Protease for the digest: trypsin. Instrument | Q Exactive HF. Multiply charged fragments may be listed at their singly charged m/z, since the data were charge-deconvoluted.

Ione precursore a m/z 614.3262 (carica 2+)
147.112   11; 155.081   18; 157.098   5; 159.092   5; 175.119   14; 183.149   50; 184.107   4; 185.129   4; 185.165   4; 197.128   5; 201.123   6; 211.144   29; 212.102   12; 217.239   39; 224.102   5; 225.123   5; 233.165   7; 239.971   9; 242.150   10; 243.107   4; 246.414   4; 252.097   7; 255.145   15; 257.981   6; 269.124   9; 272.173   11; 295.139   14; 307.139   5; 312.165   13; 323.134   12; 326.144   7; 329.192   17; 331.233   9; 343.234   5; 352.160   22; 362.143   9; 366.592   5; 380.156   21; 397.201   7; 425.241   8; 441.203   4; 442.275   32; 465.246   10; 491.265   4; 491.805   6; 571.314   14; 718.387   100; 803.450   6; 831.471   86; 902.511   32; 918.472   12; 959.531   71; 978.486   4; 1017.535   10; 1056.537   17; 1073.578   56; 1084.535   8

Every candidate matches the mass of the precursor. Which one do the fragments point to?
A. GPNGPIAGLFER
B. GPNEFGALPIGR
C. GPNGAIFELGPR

C = GPNGAIFELGPR. Matched fragment ions of the b and y series: 7 for A, 6 for B and 13 for C.

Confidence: 0.99
Matched peaks:
- y1, 175.119
- y2, 272.173
- y3, 329.192
- y4, 442.275
- y5, 571.314
- y6, 718.387
- y7, 831.471
- y8, 902.511
- y9, 959.531
- y10, 1073.578
- b2, 155.081
- b3, 269.124
- b4, 326.144
- y2-17, 255.145
- y3-17, 312.165
- y10-17, 1056.537
- b3-17, 252.097
- b5-17, 380.156
- int. PN-28, 184.107
- int. AI, 185.129
- int. PN, 212.102
- int. GAI, 242.150
- int. NGA, 243.107